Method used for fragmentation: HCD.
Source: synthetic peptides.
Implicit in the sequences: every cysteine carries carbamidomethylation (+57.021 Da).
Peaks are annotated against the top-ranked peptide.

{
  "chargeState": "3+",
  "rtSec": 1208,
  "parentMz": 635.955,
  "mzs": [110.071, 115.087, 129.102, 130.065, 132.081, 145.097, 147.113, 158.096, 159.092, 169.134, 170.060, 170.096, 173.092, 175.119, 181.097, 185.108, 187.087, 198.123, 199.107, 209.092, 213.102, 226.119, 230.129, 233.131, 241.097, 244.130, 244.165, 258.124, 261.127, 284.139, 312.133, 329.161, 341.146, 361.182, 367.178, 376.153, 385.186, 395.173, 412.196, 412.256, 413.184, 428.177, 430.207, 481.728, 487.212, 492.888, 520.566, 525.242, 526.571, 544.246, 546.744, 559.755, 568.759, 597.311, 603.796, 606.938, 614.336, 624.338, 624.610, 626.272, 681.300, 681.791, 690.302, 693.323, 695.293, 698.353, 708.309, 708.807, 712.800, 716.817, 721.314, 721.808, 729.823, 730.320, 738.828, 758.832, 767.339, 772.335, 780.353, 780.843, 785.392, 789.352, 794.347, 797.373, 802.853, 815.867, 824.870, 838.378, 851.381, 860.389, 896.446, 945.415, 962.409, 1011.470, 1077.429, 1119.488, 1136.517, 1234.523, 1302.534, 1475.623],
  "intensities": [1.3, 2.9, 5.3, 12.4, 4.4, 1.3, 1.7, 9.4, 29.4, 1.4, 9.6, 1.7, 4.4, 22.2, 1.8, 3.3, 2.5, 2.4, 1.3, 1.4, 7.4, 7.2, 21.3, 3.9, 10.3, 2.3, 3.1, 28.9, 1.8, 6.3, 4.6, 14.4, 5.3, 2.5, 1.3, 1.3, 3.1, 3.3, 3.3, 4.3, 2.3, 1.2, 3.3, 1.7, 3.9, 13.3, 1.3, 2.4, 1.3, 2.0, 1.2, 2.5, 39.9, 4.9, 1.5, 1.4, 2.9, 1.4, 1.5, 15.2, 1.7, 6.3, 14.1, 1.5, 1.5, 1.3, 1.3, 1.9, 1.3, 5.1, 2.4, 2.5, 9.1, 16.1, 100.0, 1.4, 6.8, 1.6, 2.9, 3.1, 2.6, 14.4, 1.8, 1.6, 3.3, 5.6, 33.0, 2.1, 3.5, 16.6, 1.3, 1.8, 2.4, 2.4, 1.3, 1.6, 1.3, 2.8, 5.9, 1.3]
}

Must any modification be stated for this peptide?
None.

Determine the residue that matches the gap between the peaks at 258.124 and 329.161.
The observed gap, 71.037, agrees with the residue mass of alanine (A), 71.037.

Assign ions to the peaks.
175.12: y1+ +R
361.18: y3+ +AD
181.10: y3++
614.34: y5+ +PR
481.73: y8++ +CST
525.24: y9++ +S
1136.52: y10+ +S
568.76: y10++
626.27: y11++ +D
690.30: y12++ +Q
738.83: y13++ +P
789.35: y14++ +T
526.57: y14+++
824.87: y15++ +A
860.39: y16++ +A
258.12: b2+ +WA
329.16: b3+ +A
430.21: b4+ +T
597.31: y5-NH3+
698.35: y6-NH3+
785.39: y7-NH3+
945.42: y8-NH3+
1119.49: y10-NH3+
559.76: y10-H2O++
681.30: y12-H2O++
681.79: y12-NH3++
729.82: y13-H2O++
730.32: y13-NH3++
780.35: y14-H2O++
780.84: y14-NH3++
815.87: y15-H2O++
851.38: y16-H2O++
412.20: b4-H2O+
230.13: a2+
145.10: internal AT-CO
173.09: internal AT
198.12: internal PQ-CO
199.11: internal TP
226.12: internal PQ
244.13: internal AAT
341.15: internal PQD
428.18: internal PQDS
159.09: Imm-W

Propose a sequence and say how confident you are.
  WAATPQDSSCSTPRADR	0.99